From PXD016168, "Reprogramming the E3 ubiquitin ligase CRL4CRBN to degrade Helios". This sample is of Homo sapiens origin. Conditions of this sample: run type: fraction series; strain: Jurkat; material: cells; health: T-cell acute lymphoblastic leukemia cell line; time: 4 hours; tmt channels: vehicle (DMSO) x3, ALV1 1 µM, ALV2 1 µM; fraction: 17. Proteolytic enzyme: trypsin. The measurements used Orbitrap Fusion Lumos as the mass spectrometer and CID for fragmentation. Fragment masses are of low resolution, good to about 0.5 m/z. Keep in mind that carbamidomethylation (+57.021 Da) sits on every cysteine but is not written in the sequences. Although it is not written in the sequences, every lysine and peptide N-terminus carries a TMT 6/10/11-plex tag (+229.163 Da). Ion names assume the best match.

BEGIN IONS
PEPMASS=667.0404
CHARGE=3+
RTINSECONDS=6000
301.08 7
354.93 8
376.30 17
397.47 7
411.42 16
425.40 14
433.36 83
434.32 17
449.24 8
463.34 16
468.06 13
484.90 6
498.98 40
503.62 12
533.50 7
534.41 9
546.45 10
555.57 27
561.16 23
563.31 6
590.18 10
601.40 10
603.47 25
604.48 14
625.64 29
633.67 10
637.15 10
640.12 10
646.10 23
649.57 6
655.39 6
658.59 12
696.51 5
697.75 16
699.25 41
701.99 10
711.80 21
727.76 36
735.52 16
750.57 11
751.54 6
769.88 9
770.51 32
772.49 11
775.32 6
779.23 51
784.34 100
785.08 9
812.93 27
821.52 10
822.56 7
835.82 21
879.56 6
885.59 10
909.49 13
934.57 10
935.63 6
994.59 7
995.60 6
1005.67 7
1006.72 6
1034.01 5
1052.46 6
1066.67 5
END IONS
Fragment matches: 376.30 [y1 +K], 433.36 [y2 +G], 546.45 [y3 +L], 603.47 [y4 +G], 750.57 [y5 +M[Oxidation]], 879.56 [y6 +E], 994.59 [y7 +D], 533.50 [y8++ +A], 590.18 [y9++ +L], 354.93 [b5++], 821.52 [b6 +I], 411.42 [b6++], 934.57 [b7 +L], 468.06 [b7++], 1005.67 [b8 +A], 503.62 [b8++], 561.16 [b9++ +D], 625.64 [b10++ +E], 699.25 [b11++ +M[Oxidation]], 727.76 [b12++ +G], 784.34 [b13++ +L], 434.32 [y2 13C], 751.54 [y5 13C], 935.63 [b7 13C]
Hits:
* HGLNGILADEM[Oxidation]GLGK | confident, 99%
Mods: oxidation on M11; Chemical formula: C81[13C]8H149N21[15N]2O26S; Calculated monoisotopic mass: 1998.0974 Da; Precursor mass error: +1.0 ppm; Cleavages seen: 10 of 14; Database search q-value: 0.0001; Taxon: Homo sapiens; Precursor neutral mass: 1998.099 Da